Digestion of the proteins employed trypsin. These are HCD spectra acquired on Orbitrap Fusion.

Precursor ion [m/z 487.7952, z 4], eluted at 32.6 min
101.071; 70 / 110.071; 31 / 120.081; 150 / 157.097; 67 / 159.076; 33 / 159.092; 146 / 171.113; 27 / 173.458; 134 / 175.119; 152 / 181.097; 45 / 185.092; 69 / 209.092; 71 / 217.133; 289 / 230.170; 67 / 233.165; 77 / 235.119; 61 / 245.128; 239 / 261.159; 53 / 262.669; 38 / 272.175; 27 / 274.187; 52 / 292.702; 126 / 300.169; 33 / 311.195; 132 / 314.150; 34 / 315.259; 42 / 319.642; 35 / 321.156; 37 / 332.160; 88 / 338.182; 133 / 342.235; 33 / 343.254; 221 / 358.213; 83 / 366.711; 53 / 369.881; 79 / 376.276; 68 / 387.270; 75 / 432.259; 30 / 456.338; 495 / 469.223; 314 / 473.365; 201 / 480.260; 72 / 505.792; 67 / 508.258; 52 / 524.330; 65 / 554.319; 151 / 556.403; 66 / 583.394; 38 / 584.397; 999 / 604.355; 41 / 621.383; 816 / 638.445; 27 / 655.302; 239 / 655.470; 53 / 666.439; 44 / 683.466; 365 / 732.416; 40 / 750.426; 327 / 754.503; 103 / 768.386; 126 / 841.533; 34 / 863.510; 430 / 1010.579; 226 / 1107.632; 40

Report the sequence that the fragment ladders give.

Precursor: m/z 487.7952; charge: 4+; neutral mass: 1947.152 Da.

y ions read from the C-terminal end; the starting point is water plus a proton (19.018):
y1 175.119: +156.101 = R
y2 274.187: +99.068 = V
y3 387.270: +113.083 = L/I
y4 524.330: +137.060 = H
y5 621.383: +97.053 = P
y6 750.426: +129.043 = E
y7 863.510: +113.084 = L/I
y8 1010.579: +147.069 = F
y9 1107.632: +97.053 = P
From the final y ion to the full peptide (MH+): 840.53 = a gap of unknown composition

The b series is read from the N-terminus and starts from a proton (1.007):
b1 343.254: +342.247 = L/I with the terminal +229.16
b2 456.338: +113.084 = L/I
b3 584.397: +128.059 = Q
b4 683.466: +99.069 = V
b5 754.503: +71.037 = A
b6 841.533: +87.030 = S

The peptide in the match is [TMT6plex]-LLQVASPFLEPHLVR, at 1947.151 Da by calculation. The mass differences alone cannot distinguish L from I.

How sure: 0.99
Fragment annotation:
y1	175.119
y2	274.187
y3	387.270
y4	524.330
y4++	262.669
y5	621.383
y5++	311.195
y6	750.426
y7	863.510
y7++	432.259
y8	1010.579
y8++	505.792
y9	1107.632
y9++	554.319
y9+++	369.881
b1	343.254
b2	456.338
b3	584.397
b4	683.466
b5	754.503
b6	841.533
y5-NH3	604.355
y6-H2O	732.416
y6-H2O++	366.711
b4-NH3	666.439
a1	315.259
a3	556.403
a4	655.470
internal SP-CO	157.097
internal AS	159.076
internal VA	171.113
internal SP	185.092
internal PF-CO	217.133
internal FL-CO	233.165
internal PH	235.119
internal PF	245.128
internal FL	261.159
internal SPF-H2O	314.150
internal SPF	332.160
internal PFL	358.213
immonium Q	101.071
immonium H	110.071
immonium F	120.081
intact tag	230.170